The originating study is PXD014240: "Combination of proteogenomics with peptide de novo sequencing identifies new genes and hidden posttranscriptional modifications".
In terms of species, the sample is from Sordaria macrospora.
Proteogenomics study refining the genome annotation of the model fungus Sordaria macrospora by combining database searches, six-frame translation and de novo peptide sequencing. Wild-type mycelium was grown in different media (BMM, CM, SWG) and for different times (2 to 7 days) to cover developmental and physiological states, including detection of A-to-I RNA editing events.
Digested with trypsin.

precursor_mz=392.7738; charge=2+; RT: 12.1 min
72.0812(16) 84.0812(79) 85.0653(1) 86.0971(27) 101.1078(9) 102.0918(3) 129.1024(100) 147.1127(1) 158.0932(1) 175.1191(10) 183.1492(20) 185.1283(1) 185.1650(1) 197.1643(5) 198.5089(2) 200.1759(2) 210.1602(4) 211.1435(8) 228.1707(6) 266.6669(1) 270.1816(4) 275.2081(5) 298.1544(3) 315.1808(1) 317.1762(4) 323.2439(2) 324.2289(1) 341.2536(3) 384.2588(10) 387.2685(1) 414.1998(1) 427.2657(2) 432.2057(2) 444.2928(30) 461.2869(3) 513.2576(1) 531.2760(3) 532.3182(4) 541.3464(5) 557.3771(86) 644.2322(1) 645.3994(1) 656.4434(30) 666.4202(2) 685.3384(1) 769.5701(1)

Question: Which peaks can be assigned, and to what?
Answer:
175.1191	y1
387.2685	y3
444.2928	y4
557.3771	y5
656.4434	y6
228.1707	b2
341.2536	b3
158.0932	y1-NH3
427.2657	y4-NH3
210.1602	b2-H2O
211.1435	b2-NH3
323.2439	b3-H2O
324.2289	b3-NH3
101.1078	a1
200.1759	a2
384.2588	precursor-NH3(2+)
270.1816	internal VIG
72.0812	immonium V
84.0812	immonium K-NH3
86.0971	immonium L/I

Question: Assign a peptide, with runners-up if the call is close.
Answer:
1. KVIGVLR	0.99

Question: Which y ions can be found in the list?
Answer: y1, y3, y4, y5 and y6.

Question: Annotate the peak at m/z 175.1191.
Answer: m/z 175.1191, ion y1, the last residue (R), charge 1+.

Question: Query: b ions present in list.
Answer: b2 and b3.

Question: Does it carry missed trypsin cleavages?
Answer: No cut occurred after K1, so the count is 1.